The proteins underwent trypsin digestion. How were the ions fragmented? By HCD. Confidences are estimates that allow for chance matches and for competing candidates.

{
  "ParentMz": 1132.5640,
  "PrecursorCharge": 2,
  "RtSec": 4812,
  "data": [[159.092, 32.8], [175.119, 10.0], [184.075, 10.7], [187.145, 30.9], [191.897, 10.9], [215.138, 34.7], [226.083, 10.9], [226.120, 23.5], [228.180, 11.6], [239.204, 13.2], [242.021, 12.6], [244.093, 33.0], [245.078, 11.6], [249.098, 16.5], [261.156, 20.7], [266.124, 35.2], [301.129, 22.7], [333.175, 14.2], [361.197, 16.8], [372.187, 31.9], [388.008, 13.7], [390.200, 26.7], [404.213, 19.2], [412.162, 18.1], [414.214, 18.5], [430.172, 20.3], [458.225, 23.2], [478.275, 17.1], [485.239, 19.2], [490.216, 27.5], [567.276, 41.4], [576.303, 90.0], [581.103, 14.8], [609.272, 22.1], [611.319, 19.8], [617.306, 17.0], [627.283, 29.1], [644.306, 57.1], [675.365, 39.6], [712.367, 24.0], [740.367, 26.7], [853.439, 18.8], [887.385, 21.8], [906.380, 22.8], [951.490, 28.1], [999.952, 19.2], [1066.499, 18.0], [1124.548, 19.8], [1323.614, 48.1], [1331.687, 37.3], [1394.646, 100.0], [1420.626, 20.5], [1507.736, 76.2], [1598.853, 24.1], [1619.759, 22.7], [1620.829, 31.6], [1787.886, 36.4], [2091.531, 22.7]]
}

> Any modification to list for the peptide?
No reportable modification.

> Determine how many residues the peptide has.
Peptide length = 19 residues.

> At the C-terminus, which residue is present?
That is lysine (K).

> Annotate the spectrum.
y2 = 261.156, y3 = 390.200, y5 = 576.303, y6 = 675.365, y8 = 951.490, y9 = 1066.499, y11 = 1323.614, y12 = 1394.646, y13 = 1507.736, y14 = 1620.829, b2 = 215.138, b4 = 458.225, b5 = 644.306, y3-H2O = 372.187, b5-NH3 = 627.283, b6-NH3 = 740.367, b7-NH3 = 853.439, a2 = 187.145, int(EN-H2O) = 226.083, int(EN) = 244.093, int(NW) = 301.129, int(ENW-H2O) = 412.162, int(NWL) = 414.214, int(ENW) = 430.172, Imm-W = 159.092

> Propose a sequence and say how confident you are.
TLENWLLAEQDFEVSVENK
Est. probability: 0.99

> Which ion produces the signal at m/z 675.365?
Ion: y6. m/z: 675.365. Corresponds to the last 6 residues (VSVENK), charge 1+.

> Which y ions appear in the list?
y2, y3, y5, y6, y8, y9, y11, y12, y13 and y14.

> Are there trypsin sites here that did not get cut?
There are none.

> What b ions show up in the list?
b2, b4 and b5.